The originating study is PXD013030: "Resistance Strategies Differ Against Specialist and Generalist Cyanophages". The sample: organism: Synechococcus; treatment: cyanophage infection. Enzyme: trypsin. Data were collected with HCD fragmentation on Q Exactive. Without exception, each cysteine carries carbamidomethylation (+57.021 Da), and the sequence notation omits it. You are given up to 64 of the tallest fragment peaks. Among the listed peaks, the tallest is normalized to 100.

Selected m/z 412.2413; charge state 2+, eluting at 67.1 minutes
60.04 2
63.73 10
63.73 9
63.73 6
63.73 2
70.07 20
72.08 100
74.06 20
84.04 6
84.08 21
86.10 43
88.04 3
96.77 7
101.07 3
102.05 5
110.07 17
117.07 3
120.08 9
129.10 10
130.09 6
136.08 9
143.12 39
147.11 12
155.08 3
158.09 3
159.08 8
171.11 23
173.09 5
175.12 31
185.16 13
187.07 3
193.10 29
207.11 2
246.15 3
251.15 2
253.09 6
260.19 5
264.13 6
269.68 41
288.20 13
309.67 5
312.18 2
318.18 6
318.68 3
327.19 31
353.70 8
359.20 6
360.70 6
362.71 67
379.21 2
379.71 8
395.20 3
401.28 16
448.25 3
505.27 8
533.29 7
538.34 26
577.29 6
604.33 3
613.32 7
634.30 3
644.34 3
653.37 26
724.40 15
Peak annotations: 175.12 is y(1)+, 288.20 is y(2)+, 401.28 is y(3)+, 538.34 is y(4)+, 269.68 is y(4)++, 653.37 is y(5)+, 327.19 is y(5)++, 724.40 is y(6)+, 362.71 is y(6)++, 171.11 is b(2)+, 158.09 is y(1)-NH3+, 318.18 is y(5)-H2O++, 353.70 is y(6)-H2O++, 143.12 is a(2)+, 159.08 is AD-CO internal, 187.07 is AD internal, 251.15 is HL internal, 253.09 is DH internal, 72.08 is imm V, 86.10 is imm L/I, 88.04 is imm D, 110.07 is imm H
Candidate: VADHLLR
Est. probability: 0.99
Mods: none
Calculated monoisotopic mass: 822.4712 Da
Matched intensity: 64%
Cleavages seen: 6 of 6
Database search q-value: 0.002
Precursor neutral mass: 822.468 Da
Peptide ends: one end was not made by the enzyme
Residues the ladder does not order: none